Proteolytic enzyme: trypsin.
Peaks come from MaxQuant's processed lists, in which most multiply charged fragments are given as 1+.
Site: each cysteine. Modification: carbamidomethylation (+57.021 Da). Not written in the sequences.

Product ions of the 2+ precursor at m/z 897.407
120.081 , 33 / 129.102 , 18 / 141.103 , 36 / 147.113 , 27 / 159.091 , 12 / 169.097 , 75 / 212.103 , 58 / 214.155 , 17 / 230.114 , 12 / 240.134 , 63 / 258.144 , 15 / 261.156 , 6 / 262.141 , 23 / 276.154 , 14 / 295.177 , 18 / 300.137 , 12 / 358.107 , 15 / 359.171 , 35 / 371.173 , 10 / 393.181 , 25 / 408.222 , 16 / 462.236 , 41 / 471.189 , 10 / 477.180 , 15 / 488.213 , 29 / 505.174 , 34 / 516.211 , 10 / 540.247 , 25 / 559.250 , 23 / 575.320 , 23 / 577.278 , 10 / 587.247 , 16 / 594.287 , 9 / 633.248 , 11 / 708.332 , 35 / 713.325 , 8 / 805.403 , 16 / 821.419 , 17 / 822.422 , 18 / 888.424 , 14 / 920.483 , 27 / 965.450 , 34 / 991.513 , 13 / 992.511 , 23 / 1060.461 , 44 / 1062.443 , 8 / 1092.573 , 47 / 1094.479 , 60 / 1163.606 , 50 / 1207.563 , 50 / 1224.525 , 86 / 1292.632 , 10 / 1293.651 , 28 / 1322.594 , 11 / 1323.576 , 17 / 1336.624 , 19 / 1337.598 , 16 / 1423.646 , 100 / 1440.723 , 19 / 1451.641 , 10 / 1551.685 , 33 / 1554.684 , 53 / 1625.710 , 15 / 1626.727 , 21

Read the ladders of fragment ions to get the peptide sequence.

Precursor neutral mass is 1792.799 Da (m/z 897.407, charge state 2+).

y series, C-terminal residue first, counted from water plus a proton (19.018):
y1 147.113: +128.095 = K
y2 276.154: +129.041 = E
y3 462.236: +186.082 = W
y4 575.320: +113.084 = L/I
y6 805.403: +230.083 = maybe E + T; order not shown
y7 965.450: +160.047 = C(+57.02)
y8 1094.479: +129.029 = E
y9 1207.563: +113.084 = L/I
y10 1336.624: +129.061 = E
y11 1423.646: +87.022 = S
y12 1554.684: +131.038 = M
y13 1625.710: +71.026 = A
From the final y ion to the full peptide (MH+): 168.10 = maybe A + P; order not shown

b series, N-terminal end first, starting from the mass of a proton (1.007):
b2 169.097: +168.090 = maybe A + P; order not shown
b3 240.134: +71.037 = A
b4 371.173: +131.039 = M
b6 587.247: +216.074 = maybe D + T, or E + S; order not shown

Reading, N- to C-terminus: [gap 168.090]AMSELEC[gap 230.083]LWEK (unresolved stretches are given as masses). Any L could be I.

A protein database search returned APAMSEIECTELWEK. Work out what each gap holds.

168.090: AP, 168.090 by calculation
230.083: TE, 230.090 by calculation
The whole peptide comes to 1792.801 Da, against 1792.799 measured.

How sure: 0.99
Annotated peaks:
  147.113 y1
  276.154 y2
  462.236 y3
  575.320 y4
  805.403 y6
  965.450 y7
  1094.479 y8
  1207.563 y9
  1336.624 y10
  1423.646 y11
  1554.684 y12
  1625.710 y13
  169.097 b2
  240.134 b3
  371.173 b4
  587.247 b6
  129.102 y1-18
  258.144 y2-18
  141.103 a2
  300.137 int(PAM)
  516.211 int(PAMSE)
  159.091 Imm-W
  1626.727 y13 M+1